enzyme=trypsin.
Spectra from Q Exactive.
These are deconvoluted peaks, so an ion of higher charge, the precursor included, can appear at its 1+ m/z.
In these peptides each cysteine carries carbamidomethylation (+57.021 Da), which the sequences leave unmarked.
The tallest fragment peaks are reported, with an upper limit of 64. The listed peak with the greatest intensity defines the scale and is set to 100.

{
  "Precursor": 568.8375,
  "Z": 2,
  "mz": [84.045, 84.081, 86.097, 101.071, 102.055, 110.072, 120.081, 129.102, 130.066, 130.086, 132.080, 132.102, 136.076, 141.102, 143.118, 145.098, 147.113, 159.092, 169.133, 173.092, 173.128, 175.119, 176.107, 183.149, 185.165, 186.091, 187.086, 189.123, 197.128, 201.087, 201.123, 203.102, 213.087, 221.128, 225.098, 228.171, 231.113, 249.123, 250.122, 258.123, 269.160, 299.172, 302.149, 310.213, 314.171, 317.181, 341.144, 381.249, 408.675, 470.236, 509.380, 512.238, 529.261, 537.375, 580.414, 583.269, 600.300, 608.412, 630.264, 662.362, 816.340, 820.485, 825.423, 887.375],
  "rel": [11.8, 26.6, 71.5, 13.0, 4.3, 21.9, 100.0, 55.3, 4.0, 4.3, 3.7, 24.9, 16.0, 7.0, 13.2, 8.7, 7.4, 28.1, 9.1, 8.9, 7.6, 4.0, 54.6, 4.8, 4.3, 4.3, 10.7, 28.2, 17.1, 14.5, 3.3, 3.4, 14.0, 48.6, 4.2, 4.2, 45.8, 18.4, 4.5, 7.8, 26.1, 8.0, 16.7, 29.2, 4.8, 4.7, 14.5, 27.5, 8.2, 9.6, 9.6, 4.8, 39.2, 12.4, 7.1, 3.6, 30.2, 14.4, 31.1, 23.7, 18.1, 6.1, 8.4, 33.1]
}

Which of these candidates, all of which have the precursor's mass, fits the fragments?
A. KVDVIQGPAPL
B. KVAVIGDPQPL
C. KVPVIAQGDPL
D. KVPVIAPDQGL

Answer: D
Matched fragment ions of the b and y series: 2 for A, 2 for B, 6 for C and 9 for D.

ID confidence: almost certain
Peak labels: 84.045 imm. Q-NH3, 84.081 imm. K-NH3, 86.097 imm. L/I, 101.071 imm. Q, 132.102 y1, 189.123 y2, 228.171 b2, 299.172 y3-H2O, 310.213 int. PVI, 317.181 y3, 341.144 int. PDQ, 381.249 int. PVIA, 509.380 a5, 512.238 y5-NH3, 529.261 y5, 537.375 b5, 580.414 a6, 583.269 y6-NH3, 600.300 y6, 608.412 b6, 820.485 b8